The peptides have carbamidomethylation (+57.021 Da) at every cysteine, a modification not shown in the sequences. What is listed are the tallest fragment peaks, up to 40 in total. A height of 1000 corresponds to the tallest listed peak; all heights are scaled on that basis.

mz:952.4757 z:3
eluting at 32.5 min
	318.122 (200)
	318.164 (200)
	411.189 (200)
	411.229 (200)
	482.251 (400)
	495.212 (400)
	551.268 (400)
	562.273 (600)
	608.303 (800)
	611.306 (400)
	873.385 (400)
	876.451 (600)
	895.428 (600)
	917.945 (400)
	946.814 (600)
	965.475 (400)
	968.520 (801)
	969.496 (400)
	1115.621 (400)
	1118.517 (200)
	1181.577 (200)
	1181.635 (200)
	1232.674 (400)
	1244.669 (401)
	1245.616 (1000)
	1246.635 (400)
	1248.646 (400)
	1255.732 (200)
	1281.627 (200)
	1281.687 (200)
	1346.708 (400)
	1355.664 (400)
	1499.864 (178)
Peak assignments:
mz,ion
411.229,y3
611.306,y5
968.520,y8
1245.616,y20 2+
495.212,b4
608.303,b5
1355.664,b11
946.814,precursor-NH3 3+
Ranking:
1) EVHELLENYDLKQEFPLFEATYK	0.90
Modifications: none; Calculated mass: 2854.4065 Da; Precursor mass error: -0.4 ppm; Share of listed intensity explained: 35%; Backbone bonds with an ion: 7 of 22; Measured neutral mass: 2854.405 Da; Residues whose order the peaks leave open: E1-H3, L6-L11, K12-F15, P16-F18, E19-A20, T21-K23

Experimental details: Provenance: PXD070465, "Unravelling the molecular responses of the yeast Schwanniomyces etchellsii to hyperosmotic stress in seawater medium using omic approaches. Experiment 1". The sample: organism: Schwanniomyces etchellsii; strain: CECT 11406; material: yeast cells. Protein digestion was performed with trypsin. Mass spectrometer used: TripleTOF 6600+.